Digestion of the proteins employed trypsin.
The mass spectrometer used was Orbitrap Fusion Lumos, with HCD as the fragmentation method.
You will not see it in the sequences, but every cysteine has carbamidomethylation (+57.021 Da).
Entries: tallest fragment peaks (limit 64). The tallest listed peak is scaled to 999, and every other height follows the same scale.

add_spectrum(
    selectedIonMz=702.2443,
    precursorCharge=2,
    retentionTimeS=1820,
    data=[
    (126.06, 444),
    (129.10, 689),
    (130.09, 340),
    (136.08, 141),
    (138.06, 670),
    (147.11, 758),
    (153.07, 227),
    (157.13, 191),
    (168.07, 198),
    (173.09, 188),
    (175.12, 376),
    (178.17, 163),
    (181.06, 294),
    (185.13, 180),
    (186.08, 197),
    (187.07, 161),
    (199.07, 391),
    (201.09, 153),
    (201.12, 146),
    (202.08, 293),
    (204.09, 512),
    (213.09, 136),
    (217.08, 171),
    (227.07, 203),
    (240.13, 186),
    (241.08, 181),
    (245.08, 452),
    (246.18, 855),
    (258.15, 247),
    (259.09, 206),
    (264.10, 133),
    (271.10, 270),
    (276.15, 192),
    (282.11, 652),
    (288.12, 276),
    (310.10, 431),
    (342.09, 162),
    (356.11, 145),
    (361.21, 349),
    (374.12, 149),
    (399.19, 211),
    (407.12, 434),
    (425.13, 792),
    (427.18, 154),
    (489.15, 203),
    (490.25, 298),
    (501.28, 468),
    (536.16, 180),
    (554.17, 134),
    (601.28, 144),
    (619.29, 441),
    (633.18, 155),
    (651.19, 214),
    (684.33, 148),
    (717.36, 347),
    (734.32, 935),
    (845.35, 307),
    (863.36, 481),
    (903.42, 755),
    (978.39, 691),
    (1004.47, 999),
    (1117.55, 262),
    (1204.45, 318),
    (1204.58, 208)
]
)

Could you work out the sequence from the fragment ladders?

Precursor m/z 702.2443, charge 2+, neutral mass 1402.474 Da.

Stepping through the y ions from the C-terminus, beginning from water plus a proton (19.018):
y1 147.11: +128.09 = K
y2 246.18: +99.07 = V
y3 361.21: +115.03 = D
y4 490.25: +129.04 = E
y5 619.29: +129.04 = E
y6 734.32: +115.03 = D
y7 863.36: +129.04 = E
y8 978.39: +115.03 = D
Last y ion to MH+: 425.09 = an open gap

Partial sequence: <gap 425.09>DEDEEDVK.

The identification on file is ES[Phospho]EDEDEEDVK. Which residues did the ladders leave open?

425.09 Da is ES[Phospho]E, whose residues add up to 425.084.
Calculated mass 1402.466 Da; observed 1402.474 Da.

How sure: near certain, 99%
Assigned peaks: 129.10 -> y1-H2O, 130.09 -> y1-NH3, 147.11 -> y1, 199.07 -> b2-H3PO4, 246.18 -> y2, 356.11 -> int. EDE-H2O, 361.21 -> y3, 374.12 -> int. EDE, 489.15 -> int. EDED, 490.25 -> y4, 601.28 -> y5-H2O, 619.29 -> y5, 734.32 -> y6, 845.35 -> y7-H2O, 863.36 -> y7, 978.39 -> y8